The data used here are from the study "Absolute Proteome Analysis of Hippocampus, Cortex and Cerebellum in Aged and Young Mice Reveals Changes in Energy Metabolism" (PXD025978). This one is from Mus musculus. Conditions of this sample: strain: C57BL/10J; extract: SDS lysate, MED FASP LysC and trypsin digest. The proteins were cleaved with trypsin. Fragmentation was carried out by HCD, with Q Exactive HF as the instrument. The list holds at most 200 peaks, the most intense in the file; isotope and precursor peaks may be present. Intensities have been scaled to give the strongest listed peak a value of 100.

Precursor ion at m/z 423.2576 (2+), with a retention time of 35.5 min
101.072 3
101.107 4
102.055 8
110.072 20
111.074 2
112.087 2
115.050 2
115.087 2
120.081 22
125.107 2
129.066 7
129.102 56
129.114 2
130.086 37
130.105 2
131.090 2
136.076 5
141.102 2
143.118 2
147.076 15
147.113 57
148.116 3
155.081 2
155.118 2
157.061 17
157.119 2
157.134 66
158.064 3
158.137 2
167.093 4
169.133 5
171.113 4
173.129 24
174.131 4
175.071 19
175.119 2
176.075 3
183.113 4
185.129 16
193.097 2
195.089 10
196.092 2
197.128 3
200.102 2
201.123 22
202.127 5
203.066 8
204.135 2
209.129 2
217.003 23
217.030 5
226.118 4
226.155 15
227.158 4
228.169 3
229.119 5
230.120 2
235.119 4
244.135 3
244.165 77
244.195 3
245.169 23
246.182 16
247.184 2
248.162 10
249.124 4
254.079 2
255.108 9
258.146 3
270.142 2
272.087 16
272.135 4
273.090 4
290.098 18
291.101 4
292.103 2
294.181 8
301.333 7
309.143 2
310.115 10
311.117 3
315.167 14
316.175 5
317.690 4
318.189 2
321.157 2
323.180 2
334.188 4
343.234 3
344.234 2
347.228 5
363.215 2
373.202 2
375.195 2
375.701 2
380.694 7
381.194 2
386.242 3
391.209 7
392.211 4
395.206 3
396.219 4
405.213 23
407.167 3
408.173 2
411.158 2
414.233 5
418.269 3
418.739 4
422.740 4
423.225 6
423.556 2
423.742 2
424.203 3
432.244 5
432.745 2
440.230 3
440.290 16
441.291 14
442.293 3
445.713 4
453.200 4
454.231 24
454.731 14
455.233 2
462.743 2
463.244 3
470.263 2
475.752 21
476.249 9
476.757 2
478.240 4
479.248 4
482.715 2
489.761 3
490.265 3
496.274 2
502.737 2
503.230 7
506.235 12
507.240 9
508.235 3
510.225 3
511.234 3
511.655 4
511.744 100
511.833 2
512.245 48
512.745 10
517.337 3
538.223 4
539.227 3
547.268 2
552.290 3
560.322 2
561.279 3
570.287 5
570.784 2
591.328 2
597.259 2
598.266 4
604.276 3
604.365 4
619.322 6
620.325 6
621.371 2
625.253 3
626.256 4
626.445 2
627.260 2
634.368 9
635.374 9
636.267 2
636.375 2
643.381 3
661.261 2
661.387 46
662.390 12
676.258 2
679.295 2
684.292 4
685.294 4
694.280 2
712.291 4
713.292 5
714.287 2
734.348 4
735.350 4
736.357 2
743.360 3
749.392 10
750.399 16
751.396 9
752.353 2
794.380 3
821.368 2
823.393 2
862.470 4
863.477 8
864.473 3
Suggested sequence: ALGSVAVTK (firm)
Monoisotopic mass: 844.5018 Da | Precursor error: -1.4 ppm | Matched intensity: 24% | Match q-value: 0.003 | Order not shown by the fragments: A1-L2
Peak annotations: 147.113 is y_1, 248.162 is y_2, 347.228 is y_3, 418.269 is y_4, 517.337 is y_5, 604.365 is y_6, 661.387 is y_7, 185.129 is b_2, 129.102 is y_1-H2O, 130.086 is y_1-NH3, 201.123 is y_4-NH3++, 643.381 is y_7-H2O, 157.134 is a_2, 258.146 is LGS internal, 315.167 is GSVA internal, 101.107 is imm(K), 130.105 is y_1-H2O M+1, 131.090 is y_1-NH3 M+1, 148.116 is y_1 M+1, 158.137 is a_2 M+1, 662.390 is y_7 M+1